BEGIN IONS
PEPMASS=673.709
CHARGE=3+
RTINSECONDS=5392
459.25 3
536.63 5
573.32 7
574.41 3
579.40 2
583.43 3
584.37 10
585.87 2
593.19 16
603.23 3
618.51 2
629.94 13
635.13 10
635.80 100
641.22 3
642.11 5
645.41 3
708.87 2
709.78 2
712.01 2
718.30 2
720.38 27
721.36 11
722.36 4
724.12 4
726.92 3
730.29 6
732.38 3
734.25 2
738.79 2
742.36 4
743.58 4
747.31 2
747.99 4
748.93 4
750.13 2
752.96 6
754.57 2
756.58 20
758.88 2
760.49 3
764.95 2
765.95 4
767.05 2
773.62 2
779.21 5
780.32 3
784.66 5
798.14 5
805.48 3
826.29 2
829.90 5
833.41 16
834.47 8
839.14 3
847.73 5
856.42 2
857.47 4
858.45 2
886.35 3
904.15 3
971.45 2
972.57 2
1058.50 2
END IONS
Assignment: DPLYRVLNSKIFNLNRG [99%]
Matched intensity: 47%
Neutral mass: 2018.105 Da
Residues the ladder does not order: P2-R5, V6-L7, L14-G17
Fragment assignments:
* 459.25 = y4
* 573.32 = y5
* 720.38 = y6
* 833.41 = y7
* 635.80 = y16³⁺
* 645.41 = b5
* 857.47 = b7
* 971.45 = b8
* 1058.50 = b9
* 574.41 = y5+i
* 721.36 = y6+i
* 834.47 = y7+i
* 858.45 = b7+i

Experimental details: The sample was obtained from Schizosaccharomyces pombe OY26. Sample details: strain: oy26; material: whole cell lysate; extract: in-gel digest with AspN. Protein cleavage by Asp-N. Acquisition details: instrument LTQ Orbitrap Elite, fragmentation CID. Fragment masses are of low resolution, good to about 0.5 m/z.